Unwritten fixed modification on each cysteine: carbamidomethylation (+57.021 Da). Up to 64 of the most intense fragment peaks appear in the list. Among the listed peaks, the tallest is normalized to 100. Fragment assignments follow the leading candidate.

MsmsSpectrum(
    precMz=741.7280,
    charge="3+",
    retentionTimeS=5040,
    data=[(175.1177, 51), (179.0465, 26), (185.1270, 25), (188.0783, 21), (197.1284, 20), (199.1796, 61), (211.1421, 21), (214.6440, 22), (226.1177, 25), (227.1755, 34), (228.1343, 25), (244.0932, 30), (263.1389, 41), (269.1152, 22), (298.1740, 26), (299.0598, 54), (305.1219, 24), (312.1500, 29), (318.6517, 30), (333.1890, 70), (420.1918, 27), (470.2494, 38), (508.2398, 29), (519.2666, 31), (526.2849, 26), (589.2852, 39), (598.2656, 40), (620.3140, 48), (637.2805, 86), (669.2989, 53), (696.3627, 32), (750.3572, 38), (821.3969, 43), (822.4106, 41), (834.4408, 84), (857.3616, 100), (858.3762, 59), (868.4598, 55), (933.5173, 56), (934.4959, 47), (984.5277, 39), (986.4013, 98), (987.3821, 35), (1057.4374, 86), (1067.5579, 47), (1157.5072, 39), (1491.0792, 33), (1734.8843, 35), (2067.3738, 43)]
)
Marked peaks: 175.1177 [y1 +R] | 519.2666 [y4 +CLA] | 620.3140 [y5 +T] | 834.4408 [y7 +TL] | 933.5173 [y8 +V] | 508.2398 [b5] | 637.2805 [b6 +E] | 750.3572 [b7 +L] | 821.3969 [b8 +A] | 934.4959 [b9 +L]
Hits:
1. PPPSEELALNELVTLTCLAR	99%
Theoretical neutral mass: 2222.1617 Da
Precursor mass error: +0.2 ppm
Bond coverage: 10 of 19
Observed mass: 2222.162 Da

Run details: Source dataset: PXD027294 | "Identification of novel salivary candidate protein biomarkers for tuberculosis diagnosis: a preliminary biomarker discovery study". The sample was obtained from Homo sapiens. Saliva from people presenting with symptoms suggestive of tuberculosis was profiled by label-free shotgun proteomics to find candidate diagnostic protein biomarkers. Eleven confirmed TB cases were age-matched with eleven patients with other respiratory diseases, and pooled TB and non-TB samples were also run. Conditions of this sample: material: saliva. The sample was digested using trypsin. Run on Q Exactive, fragmented with HCD.